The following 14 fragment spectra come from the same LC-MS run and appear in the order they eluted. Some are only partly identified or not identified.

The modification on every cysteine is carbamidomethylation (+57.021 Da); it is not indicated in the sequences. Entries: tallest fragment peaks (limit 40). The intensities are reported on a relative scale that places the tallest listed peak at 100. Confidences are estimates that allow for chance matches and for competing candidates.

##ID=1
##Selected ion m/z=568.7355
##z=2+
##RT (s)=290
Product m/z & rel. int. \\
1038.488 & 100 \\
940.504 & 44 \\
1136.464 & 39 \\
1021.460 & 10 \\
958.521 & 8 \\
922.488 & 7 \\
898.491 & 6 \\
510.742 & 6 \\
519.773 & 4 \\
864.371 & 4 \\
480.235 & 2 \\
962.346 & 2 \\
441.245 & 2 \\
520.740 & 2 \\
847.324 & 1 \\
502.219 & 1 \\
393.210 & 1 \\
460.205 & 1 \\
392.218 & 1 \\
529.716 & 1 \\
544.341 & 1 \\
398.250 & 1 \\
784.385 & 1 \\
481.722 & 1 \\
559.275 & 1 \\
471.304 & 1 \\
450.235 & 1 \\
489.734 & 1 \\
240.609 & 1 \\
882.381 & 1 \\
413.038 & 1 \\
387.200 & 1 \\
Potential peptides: no peptide assigned

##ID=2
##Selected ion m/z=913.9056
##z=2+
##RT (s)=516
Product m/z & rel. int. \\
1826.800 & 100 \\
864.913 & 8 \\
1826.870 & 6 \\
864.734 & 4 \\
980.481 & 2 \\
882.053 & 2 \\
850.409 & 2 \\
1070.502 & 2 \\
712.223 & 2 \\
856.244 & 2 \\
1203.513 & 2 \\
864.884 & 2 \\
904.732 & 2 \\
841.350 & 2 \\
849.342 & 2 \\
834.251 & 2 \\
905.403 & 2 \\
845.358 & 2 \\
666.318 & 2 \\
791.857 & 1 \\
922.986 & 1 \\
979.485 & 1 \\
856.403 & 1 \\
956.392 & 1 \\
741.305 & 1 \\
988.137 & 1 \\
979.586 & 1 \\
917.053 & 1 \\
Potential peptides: no reliable match

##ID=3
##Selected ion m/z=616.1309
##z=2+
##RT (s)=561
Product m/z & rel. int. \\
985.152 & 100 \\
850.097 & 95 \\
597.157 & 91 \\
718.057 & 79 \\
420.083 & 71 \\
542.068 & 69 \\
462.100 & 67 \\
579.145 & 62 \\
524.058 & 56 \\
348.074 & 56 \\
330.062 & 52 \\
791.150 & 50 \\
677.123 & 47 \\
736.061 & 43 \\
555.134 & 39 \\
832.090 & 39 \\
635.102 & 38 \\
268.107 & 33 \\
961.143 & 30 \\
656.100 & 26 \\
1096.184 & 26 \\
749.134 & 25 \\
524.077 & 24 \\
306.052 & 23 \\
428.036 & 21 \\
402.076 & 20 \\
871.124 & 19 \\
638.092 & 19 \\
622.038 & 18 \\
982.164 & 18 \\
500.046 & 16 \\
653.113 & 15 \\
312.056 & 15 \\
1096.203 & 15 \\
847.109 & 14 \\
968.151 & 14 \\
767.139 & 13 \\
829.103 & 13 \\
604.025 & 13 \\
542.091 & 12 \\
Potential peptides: no confident match

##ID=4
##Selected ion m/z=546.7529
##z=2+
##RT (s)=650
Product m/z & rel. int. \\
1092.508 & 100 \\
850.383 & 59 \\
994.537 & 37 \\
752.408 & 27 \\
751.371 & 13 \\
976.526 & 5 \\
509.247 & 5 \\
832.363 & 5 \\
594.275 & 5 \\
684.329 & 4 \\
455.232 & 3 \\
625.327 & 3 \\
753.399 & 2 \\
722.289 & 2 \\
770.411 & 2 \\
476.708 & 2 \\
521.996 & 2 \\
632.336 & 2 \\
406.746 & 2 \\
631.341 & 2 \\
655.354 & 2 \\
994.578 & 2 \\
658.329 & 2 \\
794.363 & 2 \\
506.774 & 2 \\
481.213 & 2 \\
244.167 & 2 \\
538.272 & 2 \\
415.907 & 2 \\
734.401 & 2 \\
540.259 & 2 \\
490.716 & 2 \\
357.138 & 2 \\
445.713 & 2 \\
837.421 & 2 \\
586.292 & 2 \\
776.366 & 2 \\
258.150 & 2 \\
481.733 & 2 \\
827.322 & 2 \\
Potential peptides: not identified

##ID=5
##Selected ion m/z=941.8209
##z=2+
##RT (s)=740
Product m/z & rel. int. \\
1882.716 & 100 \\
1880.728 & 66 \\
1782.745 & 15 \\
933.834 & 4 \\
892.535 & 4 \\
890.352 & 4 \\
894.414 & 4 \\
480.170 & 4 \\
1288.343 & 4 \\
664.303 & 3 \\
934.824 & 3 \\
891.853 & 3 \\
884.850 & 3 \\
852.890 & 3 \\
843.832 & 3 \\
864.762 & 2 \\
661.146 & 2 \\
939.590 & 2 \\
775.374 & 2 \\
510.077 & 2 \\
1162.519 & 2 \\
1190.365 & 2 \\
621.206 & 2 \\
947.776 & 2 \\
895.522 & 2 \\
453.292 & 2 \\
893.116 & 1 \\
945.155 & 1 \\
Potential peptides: unknown

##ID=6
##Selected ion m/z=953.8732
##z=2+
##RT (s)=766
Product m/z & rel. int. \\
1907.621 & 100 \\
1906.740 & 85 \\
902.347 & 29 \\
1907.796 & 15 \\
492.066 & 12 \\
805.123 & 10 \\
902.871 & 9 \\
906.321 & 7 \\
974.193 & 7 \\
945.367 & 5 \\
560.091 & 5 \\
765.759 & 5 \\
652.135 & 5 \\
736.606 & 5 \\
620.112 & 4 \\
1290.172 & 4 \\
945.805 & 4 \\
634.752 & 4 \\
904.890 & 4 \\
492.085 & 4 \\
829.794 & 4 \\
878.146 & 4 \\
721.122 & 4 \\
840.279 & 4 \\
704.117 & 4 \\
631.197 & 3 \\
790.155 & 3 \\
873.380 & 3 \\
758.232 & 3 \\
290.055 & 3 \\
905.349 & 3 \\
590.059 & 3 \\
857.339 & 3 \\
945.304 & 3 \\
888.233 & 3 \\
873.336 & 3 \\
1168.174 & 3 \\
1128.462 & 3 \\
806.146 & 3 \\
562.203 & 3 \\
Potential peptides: no confident match

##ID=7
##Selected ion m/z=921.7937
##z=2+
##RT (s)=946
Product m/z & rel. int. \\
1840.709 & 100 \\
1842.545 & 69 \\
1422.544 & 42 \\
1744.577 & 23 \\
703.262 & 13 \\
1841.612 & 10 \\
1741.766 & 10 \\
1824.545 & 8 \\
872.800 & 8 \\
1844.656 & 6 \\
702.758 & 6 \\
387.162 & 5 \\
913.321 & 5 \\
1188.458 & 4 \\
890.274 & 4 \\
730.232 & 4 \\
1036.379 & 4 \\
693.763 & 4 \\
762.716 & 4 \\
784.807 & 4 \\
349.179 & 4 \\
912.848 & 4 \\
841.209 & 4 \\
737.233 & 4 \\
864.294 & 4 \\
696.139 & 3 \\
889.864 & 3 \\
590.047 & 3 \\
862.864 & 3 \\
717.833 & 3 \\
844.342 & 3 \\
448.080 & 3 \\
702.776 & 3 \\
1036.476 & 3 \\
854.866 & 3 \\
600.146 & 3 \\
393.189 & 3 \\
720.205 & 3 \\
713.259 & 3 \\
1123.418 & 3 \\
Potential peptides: none found

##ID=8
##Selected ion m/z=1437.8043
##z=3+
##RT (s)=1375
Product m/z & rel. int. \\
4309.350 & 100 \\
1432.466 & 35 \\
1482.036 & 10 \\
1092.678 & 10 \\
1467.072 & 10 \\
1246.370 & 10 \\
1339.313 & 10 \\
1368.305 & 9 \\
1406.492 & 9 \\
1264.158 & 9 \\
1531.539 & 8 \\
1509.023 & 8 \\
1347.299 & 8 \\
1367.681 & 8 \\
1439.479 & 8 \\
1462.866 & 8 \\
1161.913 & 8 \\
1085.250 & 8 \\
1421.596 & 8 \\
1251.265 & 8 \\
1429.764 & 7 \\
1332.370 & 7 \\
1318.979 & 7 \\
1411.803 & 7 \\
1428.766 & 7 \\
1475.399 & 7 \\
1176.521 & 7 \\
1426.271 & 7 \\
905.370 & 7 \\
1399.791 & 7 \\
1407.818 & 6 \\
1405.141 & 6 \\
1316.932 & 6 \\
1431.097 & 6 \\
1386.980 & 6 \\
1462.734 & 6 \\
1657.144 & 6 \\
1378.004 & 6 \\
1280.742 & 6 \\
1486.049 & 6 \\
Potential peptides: not identified

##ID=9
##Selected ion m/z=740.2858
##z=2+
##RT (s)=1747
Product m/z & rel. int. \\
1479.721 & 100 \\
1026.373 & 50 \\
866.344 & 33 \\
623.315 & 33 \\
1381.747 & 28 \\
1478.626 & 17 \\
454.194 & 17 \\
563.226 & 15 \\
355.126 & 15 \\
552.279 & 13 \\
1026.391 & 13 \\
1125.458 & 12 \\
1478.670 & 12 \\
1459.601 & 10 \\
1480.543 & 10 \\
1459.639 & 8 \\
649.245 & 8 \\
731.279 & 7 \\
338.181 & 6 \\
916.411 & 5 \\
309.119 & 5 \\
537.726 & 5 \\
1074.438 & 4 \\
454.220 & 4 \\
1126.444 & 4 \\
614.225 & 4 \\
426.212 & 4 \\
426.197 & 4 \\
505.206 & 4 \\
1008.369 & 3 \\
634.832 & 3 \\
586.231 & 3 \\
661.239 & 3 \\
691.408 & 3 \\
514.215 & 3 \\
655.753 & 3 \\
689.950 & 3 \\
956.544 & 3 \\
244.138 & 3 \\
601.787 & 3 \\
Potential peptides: unknown

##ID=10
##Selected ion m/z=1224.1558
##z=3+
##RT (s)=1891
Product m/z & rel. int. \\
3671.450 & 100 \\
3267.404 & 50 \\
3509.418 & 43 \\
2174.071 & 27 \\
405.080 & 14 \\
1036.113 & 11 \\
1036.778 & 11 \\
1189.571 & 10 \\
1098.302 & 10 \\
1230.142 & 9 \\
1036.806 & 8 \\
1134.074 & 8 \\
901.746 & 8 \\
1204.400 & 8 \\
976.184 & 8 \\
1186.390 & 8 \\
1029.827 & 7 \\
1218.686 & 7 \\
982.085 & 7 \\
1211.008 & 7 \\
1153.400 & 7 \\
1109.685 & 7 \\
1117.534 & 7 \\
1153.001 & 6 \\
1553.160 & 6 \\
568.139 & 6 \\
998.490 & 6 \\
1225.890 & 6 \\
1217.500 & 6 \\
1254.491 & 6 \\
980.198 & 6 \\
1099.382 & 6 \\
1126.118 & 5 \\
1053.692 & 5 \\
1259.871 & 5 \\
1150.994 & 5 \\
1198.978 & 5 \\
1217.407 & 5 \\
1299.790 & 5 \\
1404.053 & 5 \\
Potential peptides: no confident match

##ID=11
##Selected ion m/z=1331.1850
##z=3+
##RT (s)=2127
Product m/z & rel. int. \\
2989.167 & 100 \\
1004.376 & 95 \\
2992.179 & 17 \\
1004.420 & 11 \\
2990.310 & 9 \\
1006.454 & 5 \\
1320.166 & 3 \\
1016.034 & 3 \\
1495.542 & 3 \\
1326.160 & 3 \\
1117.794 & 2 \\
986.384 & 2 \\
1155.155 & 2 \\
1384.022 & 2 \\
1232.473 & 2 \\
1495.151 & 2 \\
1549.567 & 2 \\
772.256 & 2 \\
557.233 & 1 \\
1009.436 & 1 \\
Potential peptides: none found

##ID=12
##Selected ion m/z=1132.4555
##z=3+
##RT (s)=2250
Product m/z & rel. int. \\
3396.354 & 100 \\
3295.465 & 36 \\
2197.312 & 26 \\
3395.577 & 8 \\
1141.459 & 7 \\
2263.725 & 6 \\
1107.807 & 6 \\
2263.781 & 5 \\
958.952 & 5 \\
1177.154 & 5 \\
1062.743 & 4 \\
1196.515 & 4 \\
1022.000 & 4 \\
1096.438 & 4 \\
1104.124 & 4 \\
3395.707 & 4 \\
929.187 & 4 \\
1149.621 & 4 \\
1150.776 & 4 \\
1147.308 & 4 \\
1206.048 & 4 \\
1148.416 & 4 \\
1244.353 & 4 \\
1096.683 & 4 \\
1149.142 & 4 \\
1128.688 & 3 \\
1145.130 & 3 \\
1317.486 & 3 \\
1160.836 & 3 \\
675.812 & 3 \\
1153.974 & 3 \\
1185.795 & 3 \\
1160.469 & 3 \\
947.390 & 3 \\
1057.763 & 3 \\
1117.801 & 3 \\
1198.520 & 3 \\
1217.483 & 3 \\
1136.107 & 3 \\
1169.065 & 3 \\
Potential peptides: no peptide assigned

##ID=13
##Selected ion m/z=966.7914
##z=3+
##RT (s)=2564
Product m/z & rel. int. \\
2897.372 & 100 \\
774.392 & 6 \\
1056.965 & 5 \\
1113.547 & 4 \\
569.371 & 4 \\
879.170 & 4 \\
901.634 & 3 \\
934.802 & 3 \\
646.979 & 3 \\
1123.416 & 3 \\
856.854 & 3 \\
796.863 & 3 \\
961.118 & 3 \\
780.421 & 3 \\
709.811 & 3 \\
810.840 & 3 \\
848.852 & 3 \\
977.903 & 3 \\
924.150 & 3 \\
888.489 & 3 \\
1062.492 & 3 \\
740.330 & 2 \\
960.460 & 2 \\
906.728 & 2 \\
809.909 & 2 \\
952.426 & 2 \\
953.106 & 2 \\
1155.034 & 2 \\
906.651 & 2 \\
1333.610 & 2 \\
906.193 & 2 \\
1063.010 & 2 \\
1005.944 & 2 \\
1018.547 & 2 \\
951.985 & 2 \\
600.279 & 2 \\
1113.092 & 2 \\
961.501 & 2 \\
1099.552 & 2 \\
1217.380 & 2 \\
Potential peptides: unassigned

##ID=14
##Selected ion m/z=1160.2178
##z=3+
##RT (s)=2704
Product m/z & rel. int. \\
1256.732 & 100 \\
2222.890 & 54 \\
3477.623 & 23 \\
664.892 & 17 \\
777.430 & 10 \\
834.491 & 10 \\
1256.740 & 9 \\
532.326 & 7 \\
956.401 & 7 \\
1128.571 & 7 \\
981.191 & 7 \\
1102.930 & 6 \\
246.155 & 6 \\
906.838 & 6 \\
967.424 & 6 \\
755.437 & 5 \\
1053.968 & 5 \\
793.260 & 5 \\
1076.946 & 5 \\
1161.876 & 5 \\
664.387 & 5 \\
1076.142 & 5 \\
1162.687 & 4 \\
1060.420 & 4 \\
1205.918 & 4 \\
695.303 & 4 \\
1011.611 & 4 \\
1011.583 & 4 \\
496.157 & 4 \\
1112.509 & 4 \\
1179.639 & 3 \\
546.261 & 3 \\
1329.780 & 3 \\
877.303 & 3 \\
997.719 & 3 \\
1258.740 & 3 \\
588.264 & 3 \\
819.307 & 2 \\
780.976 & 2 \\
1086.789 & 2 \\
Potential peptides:
* NAET[+79.9663]PEATTQQETDTDLPEAPPPPLEPAVIAR (prob. 35%)
Peak identities:
m/z 246.155: y2
m/z 664.387: y13^2
m/z 695.303: b7-H3PO4
m/z 755.437: y7
m/z 777.430: y15^2
m/z 877.303: b8-NH3
m/z 1256.740: y12
m/z 2222.890: b20

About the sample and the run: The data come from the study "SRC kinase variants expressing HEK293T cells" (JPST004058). The sample material stems from Homo sapiens. Sample conditions: strain: HEK293T; material: cell lysate; extract: TiO2 phosphopeptide enrichment. Enzyme used for proteolysis: trypsin.